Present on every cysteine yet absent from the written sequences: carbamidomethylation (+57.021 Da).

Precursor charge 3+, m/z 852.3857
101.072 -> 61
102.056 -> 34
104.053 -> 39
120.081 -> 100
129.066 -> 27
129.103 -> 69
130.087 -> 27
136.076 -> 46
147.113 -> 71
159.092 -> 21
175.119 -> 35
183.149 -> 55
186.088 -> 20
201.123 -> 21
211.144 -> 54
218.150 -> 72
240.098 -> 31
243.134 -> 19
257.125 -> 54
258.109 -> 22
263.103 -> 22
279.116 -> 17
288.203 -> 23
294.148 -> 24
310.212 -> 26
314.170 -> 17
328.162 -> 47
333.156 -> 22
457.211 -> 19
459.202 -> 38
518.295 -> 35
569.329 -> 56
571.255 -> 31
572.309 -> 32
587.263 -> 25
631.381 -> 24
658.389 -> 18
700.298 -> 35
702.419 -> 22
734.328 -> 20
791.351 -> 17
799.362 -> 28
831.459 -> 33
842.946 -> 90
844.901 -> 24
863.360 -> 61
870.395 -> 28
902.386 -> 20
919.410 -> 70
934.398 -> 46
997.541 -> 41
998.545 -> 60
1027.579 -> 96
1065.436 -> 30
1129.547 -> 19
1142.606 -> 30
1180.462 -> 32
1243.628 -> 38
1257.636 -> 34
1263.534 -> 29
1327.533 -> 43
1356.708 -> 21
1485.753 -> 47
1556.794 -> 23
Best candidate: GAQAMQFGQPLVFDMAYENYM[+15.9949]K (almost certain)
Modifications: oxidation on M21; Elemental formula: C114H167N27O34S3; Theoretical neutral mass: 2554.1331 Da; Error: +0.9 ppm; Matched intensity: 61%; From protein: tRNA methyltransferase 10 homolog C (TRMT10C, Q7L0Y3); Protein positions: 195-216; Taxon: Homo sapiens; Neutral mass: 2554.135 Da; Order taken from the database: G1-A2, P10-L11
Fragment annotation:
* 101.072 = a2
* 102.056 = immonium E
* 104.053 = immonium M
* 120.081 = immonium F
* 129.066 = b2
* 129.103 = y1-H2O
* 130.087 = y1-NH3
* 136.076 = immonium Y
* 147.113 = y1
* 183.149 = int PL-CO
* 186.088 = int GQ
* 211.144 = int PL
* 240.098 = b3-NH3
* 257.125 = b3
* 263.103 = int FD
* 294.148 = y2
* 310.212 = int PLV
* 328.162 = b4
* 333.156 = int QFG
* 457.211 = y3
* 459.202 = b5
* 571.255 = y4
* 572.309 = int PLVFD
* 587.263 = b6
* 700.298 = y5
* 734.328 = b7
* 791.351 = b8
* 799.362 = y6-CH4SO
* 863.360 = y6
* 870.395 = y7-CH4SO
* 902.386 = b9-NH3
* 919.410 = b9
* 934.398 = y7
* 1065.436 = y8
* 1129.547 = b11
* 1180.462 = y9
* 1263.534 = y10-CH4SO
* 1327.533 = y10

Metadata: The sample was taken from Homo sapiens. Sample conditions: material: bladder tissue; method: LC-MS/MS, Q Exactive HF. The peptides come from proteins digested with trypsin. Fragmentation was carried out by HCD.